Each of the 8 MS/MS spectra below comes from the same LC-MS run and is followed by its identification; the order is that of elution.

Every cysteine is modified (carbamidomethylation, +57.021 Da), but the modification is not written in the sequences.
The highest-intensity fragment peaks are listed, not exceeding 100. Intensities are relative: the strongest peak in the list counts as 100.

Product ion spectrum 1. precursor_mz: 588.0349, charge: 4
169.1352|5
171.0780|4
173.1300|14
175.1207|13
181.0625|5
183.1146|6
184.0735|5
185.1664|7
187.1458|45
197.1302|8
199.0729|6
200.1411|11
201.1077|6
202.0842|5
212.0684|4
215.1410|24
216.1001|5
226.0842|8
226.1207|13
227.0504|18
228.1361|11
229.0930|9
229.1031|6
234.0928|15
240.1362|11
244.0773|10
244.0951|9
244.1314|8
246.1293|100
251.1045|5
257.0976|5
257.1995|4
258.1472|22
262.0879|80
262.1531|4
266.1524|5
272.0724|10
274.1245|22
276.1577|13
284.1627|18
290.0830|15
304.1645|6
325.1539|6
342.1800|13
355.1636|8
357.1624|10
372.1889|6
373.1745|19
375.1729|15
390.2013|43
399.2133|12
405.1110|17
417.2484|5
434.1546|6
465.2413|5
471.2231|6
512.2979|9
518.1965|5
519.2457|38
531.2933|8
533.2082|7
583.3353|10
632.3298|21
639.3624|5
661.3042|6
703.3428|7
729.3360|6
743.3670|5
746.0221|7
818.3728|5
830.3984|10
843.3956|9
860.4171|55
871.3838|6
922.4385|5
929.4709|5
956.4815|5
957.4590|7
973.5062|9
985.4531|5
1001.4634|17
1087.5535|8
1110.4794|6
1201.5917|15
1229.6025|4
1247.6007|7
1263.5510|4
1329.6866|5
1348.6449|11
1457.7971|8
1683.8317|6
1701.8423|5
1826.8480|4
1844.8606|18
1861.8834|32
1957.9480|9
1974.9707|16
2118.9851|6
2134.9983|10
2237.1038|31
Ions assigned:
ion	m/z
y2	276.1577
y3	390.2013
y4	519.2457
y5	632.3298
y7	860.4171
y8	973.5062
y9	1087.5535
y10	1201.5917
y11	1329.6866
y14	1701.8423
y15	1861.8834
y16	1974.9707
y17	2134.9983
y18 3+	746.0221
b2	215.1410
b3	375.1729
y2-H2O	258.1472
y3-H2O	372.1889
y3-NH3	373.1745
y7-NH3	843.3956
y8-NH3	956.4815
y14-H2O	1683.8317
y15-NH3	1844.8606
y15-H2O 2+	922.4385
y16-NH3	1957.9480
b2-H2O	197.1302
b3-H2O	357.1624
a2	187.1458
int. NNI	342.1800
int. CED	405.1110
int. CIC	434.1546
int. NNLE	471.2231
int. ICED	518.1965
int. CEDK	533.2082
Interpretation: ITCICEDKKNNINNLENEK (0.99)
Modifications: only the fixed ones
Elemental formula: C95H161N29O36S2
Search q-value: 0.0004
Taxon: Plasmodium falciparum

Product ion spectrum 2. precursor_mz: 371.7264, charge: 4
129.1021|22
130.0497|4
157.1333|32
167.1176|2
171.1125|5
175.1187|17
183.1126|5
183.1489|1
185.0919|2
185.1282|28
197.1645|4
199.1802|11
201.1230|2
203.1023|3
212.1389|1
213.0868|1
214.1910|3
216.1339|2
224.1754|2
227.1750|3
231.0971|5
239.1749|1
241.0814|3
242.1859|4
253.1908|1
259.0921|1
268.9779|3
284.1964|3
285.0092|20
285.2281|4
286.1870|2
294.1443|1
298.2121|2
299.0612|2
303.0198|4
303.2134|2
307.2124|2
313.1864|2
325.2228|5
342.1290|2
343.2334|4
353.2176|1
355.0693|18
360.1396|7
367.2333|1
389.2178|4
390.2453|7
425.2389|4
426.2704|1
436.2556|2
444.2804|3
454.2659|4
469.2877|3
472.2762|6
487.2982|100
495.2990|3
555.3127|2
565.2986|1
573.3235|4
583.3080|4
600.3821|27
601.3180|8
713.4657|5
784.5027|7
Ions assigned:
ion	m/z
y1	175.1187
y2	303.2134
y3	390.2453
y4	487.2982
y5	600.3821
y6	713.4657
y7	784.5027
b2	242.1859
b3	343.2334
b4	472.2762
b5	601.3180
y2-NH3	286.1870
y4-H2O	469.2877
b2-H2O	224.1754
b3-H2O	325.2228
b4-H2O	454.2659
b5-H2O	583.3080
a2	214.1910
a4	444.2804
a5	573.3235
parent 3+	495.2990
int. AI-CO	157.1333
int. VA	171.1125
int. PS	185.0919
int. AI	185.1282
int. II-CO	199.1802
int. TE-CO	203.1023
int. TE-H2O	213.0868
int. SK	216.1339
int. II	227.1750
int. TE	231.0971
int. EE-H2O	241.0814
int. EE	259.0921
int. VAI	284.1964
int. AII	298.2121
int. PSK	313.1864
int. TEE-H2O	342.1290
int. TEE	360.1396
int. IPSK	426.2704
Interpretation: KITEEVAIIPSKR (0.99)
Modifications: none
Elemental formula: C66H118N18O20
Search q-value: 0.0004
Taxon: Plasmodium falciparum

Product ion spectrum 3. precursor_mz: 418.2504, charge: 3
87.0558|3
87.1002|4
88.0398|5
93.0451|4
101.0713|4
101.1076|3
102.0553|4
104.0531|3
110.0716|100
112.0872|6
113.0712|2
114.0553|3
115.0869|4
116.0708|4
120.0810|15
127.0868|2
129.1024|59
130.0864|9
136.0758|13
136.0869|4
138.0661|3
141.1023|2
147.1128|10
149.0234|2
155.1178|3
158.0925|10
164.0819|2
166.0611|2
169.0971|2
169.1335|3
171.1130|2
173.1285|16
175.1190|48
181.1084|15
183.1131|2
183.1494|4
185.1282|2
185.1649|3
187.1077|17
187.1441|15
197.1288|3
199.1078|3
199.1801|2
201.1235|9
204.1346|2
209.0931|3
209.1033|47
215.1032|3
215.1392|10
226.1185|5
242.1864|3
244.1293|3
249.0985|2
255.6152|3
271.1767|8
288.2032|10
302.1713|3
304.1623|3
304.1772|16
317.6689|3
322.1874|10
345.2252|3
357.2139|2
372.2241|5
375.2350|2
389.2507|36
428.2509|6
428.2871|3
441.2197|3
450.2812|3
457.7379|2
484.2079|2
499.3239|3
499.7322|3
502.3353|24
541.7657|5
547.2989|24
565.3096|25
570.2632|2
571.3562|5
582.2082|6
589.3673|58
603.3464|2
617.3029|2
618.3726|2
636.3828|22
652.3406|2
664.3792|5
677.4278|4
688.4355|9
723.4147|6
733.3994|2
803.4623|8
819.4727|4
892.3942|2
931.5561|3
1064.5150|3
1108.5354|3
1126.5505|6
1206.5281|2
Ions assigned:
ion	m/z
y1	175.1190
y2	288.2032
y3	389.2507
y4	502.3353
y5	589.3673
y6	688.4355
y7	803.4623
y8	931.5561
b2	209.1033
b3	322.1874
b4	450.2812
b5	565.3096
b6	664.3792
y1-NH3	158.0925
y2-NH3	271.1767
y3-NH3	372.2241
y5-H2O	571.3562
b3-H2O	304.1772
b5-H2O	547.2989
b7-H2O	733.3994
a2	181.1084
a6	636.3828
int. VS-H2O	169.0971
int. SL-CO	173.1285
int. SL-H2O	183.1131
int. AL	185.1282
int. VS	187.1077
int. LT-CO	187.1441
int. LT-H2O	197.1288
int. SL	201.1235
int. DV	215.1032
int. LT	215.1392
int. LK	242.1864
int. KD	244.1293
int. SLT	302.1713
int. LKD	357.2139
int. ALKD	428.2509
immonium D	88.0398
immonium K	101.1076
immonium H	110.0716
immonium R-NH3	112.0872
Interpretation: HALKDVSLTLR (0.99)
Modifications: none
Elemental formula: C55H97N17O16
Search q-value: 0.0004
Taxon: Plasmodium falciparum

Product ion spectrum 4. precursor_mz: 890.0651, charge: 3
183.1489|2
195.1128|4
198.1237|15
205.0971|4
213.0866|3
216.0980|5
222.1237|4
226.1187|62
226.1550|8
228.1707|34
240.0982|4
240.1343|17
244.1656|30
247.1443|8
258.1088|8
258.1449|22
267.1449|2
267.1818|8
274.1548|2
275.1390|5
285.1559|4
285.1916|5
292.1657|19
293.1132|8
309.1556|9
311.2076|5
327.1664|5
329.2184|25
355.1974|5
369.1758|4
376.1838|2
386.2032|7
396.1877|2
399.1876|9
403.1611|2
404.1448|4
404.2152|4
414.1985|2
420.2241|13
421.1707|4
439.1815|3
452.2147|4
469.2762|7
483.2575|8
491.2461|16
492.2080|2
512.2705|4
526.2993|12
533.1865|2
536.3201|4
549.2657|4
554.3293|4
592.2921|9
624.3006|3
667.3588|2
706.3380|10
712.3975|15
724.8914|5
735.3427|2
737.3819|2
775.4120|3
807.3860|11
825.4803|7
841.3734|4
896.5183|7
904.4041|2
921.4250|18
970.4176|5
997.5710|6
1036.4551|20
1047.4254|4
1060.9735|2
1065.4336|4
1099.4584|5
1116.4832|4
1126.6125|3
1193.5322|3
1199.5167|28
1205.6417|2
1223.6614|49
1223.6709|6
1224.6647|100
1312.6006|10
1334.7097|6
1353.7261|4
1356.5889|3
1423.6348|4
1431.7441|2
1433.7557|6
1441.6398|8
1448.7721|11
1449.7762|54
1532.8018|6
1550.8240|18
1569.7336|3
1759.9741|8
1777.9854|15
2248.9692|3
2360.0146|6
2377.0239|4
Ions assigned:
ion	m/z
y3	404.2152
y4	491.2461
y5	592.2921
y6	706.3380
y7	807.3860
y8	921.4250
y9	1036.4551
y10	1199.5167
y11	1312.6006
y12	1441.6398
y13	1569.7336
y18	2248.9692
y19	2377.0239
b2	292.1657
b3	420.2241
b4	549.2657
b4 2+	275.1390
b6	841.3734
b7	970.4176
b8	1099.4584
b10	1356.5889
b11 2+	735.3427
y2-H2O	258.1449
y3-H2O	386.2032
y8-NH3	904.4041
y8-H2O 2+	452.2147
y12-H2O	1423.6348
y18-NH3 2+	1116.4832
y19-NH3	2360.0146
b2-H2O	274.1548
int. QEY-H2O	403.1611
int. QEY	421.1707
Interpretation: YKQEYEEEKEIYDNTNTSQEK (0.99)
Modifications: none
Elemental formula: C114H170N28O46
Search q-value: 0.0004
Taxon: Plasmodium falciparum
Probably co-isolated: VKTPQPETAIVSGPQPK, 2+, precursor 889.00. Ions: b2 228.1707, y2 244.1656, b3 329.2184, y4 469.2762, y5 526.2993, b5 554.3293, y7 712.3975, y8 825.4803, y9 896.5183, y10 997.5710, y11 1126.6125, y12 1223.6614, y14 1448.7721

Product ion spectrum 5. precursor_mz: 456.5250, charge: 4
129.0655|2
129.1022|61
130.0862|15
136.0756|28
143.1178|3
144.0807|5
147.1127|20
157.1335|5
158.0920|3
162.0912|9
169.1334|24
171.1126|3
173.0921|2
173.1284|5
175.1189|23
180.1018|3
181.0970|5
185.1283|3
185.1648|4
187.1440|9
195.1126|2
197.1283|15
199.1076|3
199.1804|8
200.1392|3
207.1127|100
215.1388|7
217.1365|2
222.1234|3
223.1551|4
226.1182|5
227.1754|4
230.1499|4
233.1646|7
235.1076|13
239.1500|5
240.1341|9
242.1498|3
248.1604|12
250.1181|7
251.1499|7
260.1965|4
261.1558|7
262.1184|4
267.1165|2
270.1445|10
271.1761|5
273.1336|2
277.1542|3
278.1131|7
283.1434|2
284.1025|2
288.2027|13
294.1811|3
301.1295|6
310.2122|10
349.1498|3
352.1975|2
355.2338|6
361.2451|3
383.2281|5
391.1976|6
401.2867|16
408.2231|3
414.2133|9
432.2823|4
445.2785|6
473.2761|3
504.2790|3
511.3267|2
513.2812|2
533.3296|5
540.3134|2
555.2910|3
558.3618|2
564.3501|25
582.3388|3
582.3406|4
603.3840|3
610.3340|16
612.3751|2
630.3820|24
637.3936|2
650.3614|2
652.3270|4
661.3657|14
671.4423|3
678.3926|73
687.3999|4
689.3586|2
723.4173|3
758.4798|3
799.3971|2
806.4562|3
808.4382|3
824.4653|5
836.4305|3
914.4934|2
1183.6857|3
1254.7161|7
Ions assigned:
ion	m/z
y1	147.1127
y2	248.1604
y3	361.2451
y4	432.2823
y5	533.3296
y6	630.3820
y7	758.4798
b2	197.1283
b3	310.2122
b4	473.2761
b5	610.3340
b6	723.4173
b7	824.4653
y1-H2O	129.1022
y1-NH3	130.0862
y2-H2O	230.1499
y6-H2O	612.3751
b7-H2O	806.4562
b12-H2O 2+	687.3999
a2	169.1334
a4	445.2785
a5	582.3388
int. PTA	270.1445
int. HLT	352.1975
int. PTAI	383.2281
int. LYH	414.2133
int. VLYH	513.2812
immonium Y	136.0756
Interpretation: PVLYHLTLQKPTAITK (0.99)
Modifications: none
Elemental formula: C86H143N21O22
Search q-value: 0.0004
Taxon: Plasmodium falciparum

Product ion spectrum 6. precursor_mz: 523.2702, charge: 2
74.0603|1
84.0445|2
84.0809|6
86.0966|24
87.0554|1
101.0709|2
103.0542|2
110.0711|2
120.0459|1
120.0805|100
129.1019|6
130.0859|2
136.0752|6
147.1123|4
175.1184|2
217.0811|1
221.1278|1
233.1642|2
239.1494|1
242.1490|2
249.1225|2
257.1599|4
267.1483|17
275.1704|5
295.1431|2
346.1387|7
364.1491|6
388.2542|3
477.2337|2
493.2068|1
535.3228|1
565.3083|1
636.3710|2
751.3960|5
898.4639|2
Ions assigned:
ion	m/z
y1	147.1123
y2	275.1704
y3	388.2542
y4	535.3228
y5	636.3710
y6	751.3960
y7	898.4639
b2	295.1431
y1-H2O	129.1019
y1-NH3	130.0859
y2-H2O	257.1599
b4-H2O	493.2068
a2	267.1483
int. DT	217.0811
int. TF-CO	221.1278
int. IQ	242.1490
int. TF	249.1225
int. FDT-H2O	346.1387
int. FDT	364.1491
int. DTFI	477.2337
immonium T	74.0603
immonium Q-NH3	84.0445
immonium K-NH3	84.0809
immonium L/I	86.0966
immonium Q	101.0709
immonium F	120.0805
Interpretation: FFDTFIQK (0.99)
Modifications: none
Elemental formula: C52H72N10O13
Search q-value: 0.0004
Taxon: Plasmodium falciparum

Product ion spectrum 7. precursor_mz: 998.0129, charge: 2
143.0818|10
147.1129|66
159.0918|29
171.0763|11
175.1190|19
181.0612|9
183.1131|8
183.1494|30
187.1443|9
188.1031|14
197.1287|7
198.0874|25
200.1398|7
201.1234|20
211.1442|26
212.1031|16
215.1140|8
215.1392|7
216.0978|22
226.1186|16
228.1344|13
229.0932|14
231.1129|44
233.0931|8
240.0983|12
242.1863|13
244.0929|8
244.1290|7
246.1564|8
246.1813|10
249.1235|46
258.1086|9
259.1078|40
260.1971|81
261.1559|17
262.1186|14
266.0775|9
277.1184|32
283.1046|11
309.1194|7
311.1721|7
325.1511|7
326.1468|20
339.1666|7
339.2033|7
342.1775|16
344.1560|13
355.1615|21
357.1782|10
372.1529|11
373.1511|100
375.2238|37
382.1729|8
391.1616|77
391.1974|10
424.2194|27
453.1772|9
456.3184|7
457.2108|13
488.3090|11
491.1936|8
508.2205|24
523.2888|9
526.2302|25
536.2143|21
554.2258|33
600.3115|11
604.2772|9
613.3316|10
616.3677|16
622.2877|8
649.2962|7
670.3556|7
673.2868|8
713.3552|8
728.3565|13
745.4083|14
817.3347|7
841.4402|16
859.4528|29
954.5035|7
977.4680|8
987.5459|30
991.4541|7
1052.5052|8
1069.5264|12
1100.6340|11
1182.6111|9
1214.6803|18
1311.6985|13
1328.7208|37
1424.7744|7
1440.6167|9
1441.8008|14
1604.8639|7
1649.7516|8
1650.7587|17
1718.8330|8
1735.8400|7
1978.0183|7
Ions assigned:
ion	m/z
y1	147.1129
y2	260.1971
y3	375.2238
y4	488.3090
y5	616.3677
y6	745.4083
y7	859.4528
y8	987.5459
y9	1100.6340
y10	1214.6803
y11	1328.7208
y12	1441.8008
y13	1604.8639
b2	277.1184
b3	391.1616
b4	554.2258
b14	1735.8400
y2-H2O	242.1863
y7-H2O	841.4402
y11-NH3	1311.6985
y12-NH3	1424.7744
b2-H2O	259.1078
b3-H2O	373.1511
b4-H2O	536.2143
b5-H2O	649.2962
b8-NH3	991.4541
a2	249.1235
a4	526.2302
int. IN-CO	200.1398
int. NE-CO	216.0978
int. IN	228.1344
int. NN	229.0932
int. EQ-H2O	240.0983
int. NE	244.0929
int. EQ	258.1086
int. FN	262.1186
int. INN	342.1775
int. QID	357.1782
int. NEQ	372.1529
int. NYI	391.1974
Interpretation: EFNYINNLKNEQIDIK (0.99)
Modifications: none
Elemental formula: C89H139N23O29
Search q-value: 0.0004
Taxon: Plasmodium falciparum

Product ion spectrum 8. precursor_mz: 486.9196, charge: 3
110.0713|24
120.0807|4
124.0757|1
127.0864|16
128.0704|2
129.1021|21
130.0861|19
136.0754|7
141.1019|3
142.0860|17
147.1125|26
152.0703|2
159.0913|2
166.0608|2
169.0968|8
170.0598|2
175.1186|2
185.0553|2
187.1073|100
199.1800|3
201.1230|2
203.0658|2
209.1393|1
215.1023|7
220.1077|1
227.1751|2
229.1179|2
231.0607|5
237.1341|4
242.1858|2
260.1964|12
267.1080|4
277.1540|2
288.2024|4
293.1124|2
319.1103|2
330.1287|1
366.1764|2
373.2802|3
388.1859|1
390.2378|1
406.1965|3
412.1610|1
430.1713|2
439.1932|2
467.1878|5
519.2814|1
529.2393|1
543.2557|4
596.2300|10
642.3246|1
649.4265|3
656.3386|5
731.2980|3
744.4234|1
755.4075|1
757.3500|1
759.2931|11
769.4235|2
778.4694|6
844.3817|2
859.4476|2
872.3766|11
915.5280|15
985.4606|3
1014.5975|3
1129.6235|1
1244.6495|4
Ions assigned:
ion	m/z
y1	147.1125
y2	260.1964
y3	373.2802
y5	649.4265
y6	778.4694
y7	915.5280
y8	1014.5975
y9	1129.6235
y10	1244.6495
b2	215.1023
b3	330.1287
y1-H2O	129.1021
y1-NH3	130.0861
y2-H2O	242.1858
a2	187.1073
int. LL-CO	199.1800
int. DD-CO	203.0658
int. VH-CO	209.1393
int. LL	227.1751
int. DD	231.0607
int. VH	237.1341
int. HE	267.1080
int. YL	277.1540
int. EY	293.1124
int. VHE	366.1764
int. EYL-H2O	388.1859
int. YLL	390.2378
int. EYL	406.1965
int. HEY-H2O	412.1610
int. HEY	430.1713
int. DDVH	467.1878
int. EYLL	519.2814
int. VHEY	529.2393
int. HEYL	543.2557
immonium H	110.0713
immonium Y	136.0754
Interpretation: DVDDVHEYLLLK (0.99)
Modifications: none
Elemental formula: C66H103N15O22
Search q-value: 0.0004
Taxon: Plasmodium falciparum

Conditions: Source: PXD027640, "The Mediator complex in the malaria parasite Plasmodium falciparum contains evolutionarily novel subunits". This one is from Plasmodium falciparum 3D7. The study asks whether Plasmodium falciparum has a Mediator complex. It identifies interaction partners of the conserved Mediator subunit PfMed31 by co-immunoprecipitation of HA-tagged PfMed31 from parasites, followed by mass spectrometry. Only one pull-down run is deposited. The sample: strain: 3D7; genotype: PfMed31 HA-tagged; treatment: bait: PfMed31-HA. Digestion protease: trypsin. Instrument | Q Exactive.